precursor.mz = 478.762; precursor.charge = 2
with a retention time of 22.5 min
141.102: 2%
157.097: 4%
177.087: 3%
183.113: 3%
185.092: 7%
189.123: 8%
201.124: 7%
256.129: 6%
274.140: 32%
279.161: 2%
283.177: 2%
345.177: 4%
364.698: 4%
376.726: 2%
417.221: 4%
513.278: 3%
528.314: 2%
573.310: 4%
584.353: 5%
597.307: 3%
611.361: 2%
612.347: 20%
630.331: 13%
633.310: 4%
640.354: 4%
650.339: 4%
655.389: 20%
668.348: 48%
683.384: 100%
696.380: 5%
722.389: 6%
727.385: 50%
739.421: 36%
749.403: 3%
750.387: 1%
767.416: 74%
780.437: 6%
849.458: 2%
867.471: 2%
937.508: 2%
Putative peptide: SPRTAVAPSA 99%
Chemical formula: C40H69N13O14; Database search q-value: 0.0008; Protein match: Serine/arginine repetitive matrix protein 2 (SRRM2, Q9UQ35); Residues: 2272-2281; Measured neutral mass: 955.509 Da
Fragment assignments:
141.102: 2% "n/a"
157.097: 4% "a2"
177.087: 3% "y2"
183.113: 3% "n/a"
185.092: 7% "b2"
189.123: 8% "n/a"
201.124: 7% "n/a"
256.129: 6% "y3-H2O"
274.140: 32% "y3"
279.161: 2% "n/a"
283.177: 2% "n/a"
345.177: 4% "y4"
364.698: 4% "n/a"
376.726: 2% "n/a"
417.221: 4% "n/a"
513.278: 3% "b5"
528.314: 2% "n/a"
573.310: 4% "n/a"
584.353: 5% "a6"
597.307: 3% "n/a"
611.361: 2% "n/a"
612.347: 20% "b6"
630.331: 13% "n/a"
633.310: 4% "n/a"
640.354: 4% "n/a"
650.339: 4% "n/a"
655.389: 20% "a7"
668.348: 48% "n/a"
683.384: 100% "b7"
696.380: 5% "n/a"
722.389: 6% "n/a"
727.385: 50% "n/a"
739.421: 36% "n/a"
749.403: 3% "n/a"
750.387: 1% "n/a"
767.416: 74% "n/a"
780.437: 6% "b8"
849.458: 2% "b9-H2O"
867.471: 2% "b9"
937.508: 2% "n/a"

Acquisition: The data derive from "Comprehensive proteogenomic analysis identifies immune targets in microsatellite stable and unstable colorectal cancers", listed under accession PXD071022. The sample originates from Homo sapiens. The sample: material: primary tumor tissue (colon); clinical group: colorectal adenocarcinoma; extract: HLA class I peptides (W6/32 immunoprecipitation). The samples were not digested with a protease. Data acquired on Orbitrap Ascend.